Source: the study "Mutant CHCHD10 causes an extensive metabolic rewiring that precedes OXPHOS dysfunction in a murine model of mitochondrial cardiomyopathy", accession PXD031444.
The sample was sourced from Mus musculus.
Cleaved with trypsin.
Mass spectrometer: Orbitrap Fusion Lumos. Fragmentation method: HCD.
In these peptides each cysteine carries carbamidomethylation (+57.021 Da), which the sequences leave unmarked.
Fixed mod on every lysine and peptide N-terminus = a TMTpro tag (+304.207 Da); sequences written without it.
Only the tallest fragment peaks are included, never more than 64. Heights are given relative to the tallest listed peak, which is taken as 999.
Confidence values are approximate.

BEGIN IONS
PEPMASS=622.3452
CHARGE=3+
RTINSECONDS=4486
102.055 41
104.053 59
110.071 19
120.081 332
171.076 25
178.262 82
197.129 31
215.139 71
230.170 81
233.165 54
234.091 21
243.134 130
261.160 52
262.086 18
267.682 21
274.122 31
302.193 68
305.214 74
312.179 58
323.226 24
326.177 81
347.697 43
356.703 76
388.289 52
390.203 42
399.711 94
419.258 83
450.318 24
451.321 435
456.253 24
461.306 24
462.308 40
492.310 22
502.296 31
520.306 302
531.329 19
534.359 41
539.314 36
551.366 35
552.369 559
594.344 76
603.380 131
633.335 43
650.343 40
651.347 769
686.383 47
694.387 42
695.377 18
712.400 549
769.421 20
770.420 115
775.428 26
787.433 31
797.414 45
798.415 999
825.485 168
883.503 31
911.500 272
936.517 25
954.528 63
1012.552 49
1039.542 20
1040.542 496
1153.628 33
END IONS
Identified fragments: y1 +K (451.32); y2 +T (552.37); y3 +C (712.40); y3 2+ (356.70); y4 +I (825.49); y5 +E (954.53); b1 +N (419.26); b2 +T (520.31); b3 +M (651.35); b4 +F (798.42); b5 +L (911.50); b6 +E (1040.54); b7 +I (1153.63); y2-H2O (534.36); y2-H2O 2+ (267.68); y3-H2O (694.39); y3-NH3 (695.38); y3-H2O 2+ (347.70); y5-H2O (936.52); b2-H2O (502.30); b3-H2O (633.34); a2 (492.31); a4 (770.42); a5 (883.50); a6 (1012.55); int(LE-CO) (215.14); int(FL-CO) (233.17); int(CT-CO) (234.09); int(LE) (243.13); int(FL) (261.16); int(CT) (262.09); int(IC) (274.12); int(FLE) (390.20); imm E (102.06); imm M (104.05); imm F (120.08); cleaved tag (305.21)
Peptide: NTMFLEICTK 99%
Mods: only the fixed ones | Theoretical neutral mass: 1864.0084 Da | Matched intensity: 83% | Taxon: Mus musculus